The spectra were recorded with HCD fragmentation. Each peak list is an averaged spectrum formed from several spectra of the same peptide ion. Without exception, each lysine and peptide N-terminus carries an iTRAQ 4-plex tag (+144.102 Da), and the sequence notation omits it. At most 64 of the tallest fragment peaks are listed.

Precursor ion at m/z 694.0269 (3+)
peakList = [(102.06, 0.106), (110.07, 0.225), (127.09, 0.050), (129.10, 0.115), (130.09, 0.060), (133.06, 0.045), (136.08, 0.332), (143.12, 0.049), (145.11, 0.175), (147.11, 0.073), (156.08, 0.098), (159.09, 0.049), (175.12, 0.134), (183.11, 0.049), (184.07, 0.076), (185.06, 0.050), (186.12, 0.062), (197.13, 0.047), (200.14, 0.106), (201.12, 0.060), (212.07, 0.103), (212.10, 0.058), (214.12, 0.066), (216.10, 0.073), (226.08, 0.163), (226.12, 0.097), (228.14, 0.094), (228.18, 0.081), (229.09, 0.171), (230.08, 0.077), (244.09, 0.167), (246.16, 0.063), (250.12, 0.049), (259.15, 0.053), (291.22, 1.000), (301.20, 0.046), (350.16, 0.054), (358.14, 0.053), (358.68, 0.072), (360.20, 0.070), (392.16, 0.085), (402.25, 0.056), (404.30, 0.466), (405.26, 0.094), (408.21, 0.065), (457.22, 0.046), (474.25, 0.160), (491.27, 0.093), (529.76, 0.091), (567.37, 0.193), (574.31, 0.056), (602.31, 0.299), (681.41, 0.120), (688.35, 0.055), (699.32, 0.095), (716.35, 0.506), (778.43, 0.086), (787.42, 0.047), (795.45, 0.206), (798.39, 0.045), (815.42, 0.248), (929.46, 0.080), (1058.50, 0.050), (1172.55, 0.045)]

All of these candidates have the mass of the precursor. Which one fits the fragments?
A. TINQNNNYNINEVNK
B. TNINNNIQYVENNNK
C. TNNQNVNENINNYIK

(C)
Matched b and y ion counts: 3 for A, 5 for B and 14 for C.

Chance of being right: 0.99
Fragment assignments: 102.06 imm(E); 136.08 imm(Y); 145.11 cleaved tag; 186.12 int. NV-CO; 200.14 int. NI-CO; 214.12 int. NV; 216.10 int. NE-CO; 226.08 int. NE-H2O; 228.14 int. NI; 229.09 int. NN; 244.09 int. NE; 246.16 b1; 291.22 y1; 358.14 int. NEN; 360.20 b2; 392.16 int. NNY; 404.30 y2; 457.22 b3-NH3; 474.25 b3; 567.37 y3; 574.31 a4; 602.31 b4; 681.41 y4; 688.35 parent-NH3^3+; 699.32 b5-NH3; 716.35 b5; 778.43 y5-NH3; 787.42 a6; 795.45 y5; 798.39 b6-NH3; 815.42 b6; 929.46 b7; 1058.50 b8; 1172.55 b9